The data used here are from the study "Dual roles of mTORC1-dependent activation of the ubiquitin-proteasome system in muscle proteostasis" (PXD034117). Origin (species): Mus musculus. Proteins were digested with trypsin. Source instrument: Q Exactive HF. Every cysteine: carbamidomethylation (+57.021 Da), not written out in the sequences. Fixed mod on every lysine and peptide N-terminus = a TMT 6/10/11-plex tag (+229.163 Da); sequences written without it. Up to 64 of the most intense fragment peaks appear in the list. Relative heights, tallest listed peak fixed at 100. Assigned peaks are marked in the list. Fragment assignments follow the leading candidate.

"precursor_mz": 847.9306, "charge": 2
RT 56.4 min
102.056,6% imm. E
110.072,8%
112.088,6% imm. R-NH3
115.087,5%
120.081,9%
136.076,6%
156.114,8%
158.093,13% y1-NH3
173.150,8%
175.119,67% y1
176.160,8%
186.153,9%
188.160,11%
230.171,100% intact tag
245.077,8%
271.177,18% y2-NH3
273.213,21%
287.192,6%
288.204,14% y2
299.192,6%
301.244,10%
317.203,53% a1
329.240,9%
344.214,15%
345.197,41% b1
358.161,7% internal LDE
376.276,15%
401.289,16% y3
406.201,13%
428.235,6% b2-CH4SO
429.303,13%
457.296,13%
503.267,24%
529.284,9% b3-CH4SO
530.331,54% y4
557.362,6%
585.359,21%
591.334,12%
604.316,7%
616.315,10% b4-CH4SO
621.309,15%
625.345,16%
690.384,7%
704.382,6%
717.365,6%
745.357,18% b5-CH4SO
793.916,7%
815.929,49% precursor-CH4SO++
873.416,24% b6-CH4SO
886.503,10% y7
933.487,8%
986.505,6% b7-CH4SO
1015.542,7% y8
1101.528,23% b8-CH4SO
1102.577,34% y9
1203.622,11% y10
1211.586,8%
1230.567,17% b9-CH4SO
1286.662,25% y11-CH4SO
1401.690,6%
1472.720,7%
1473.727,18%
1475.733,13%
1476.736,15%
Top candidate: DM(ox)TSEQLDEILR 99%
Modifications: oxidation on M2
Calculated monoisotopic mass: 1693.8396 Da
Error: +4.2 ppm
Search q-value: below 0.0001
Protein match: Sodium/potassium-transporting ATPase subunit alpha-2 (Atp1a2, Q6PIE5)
Location: 669-680
Residues the ladder does not order: Q6-D8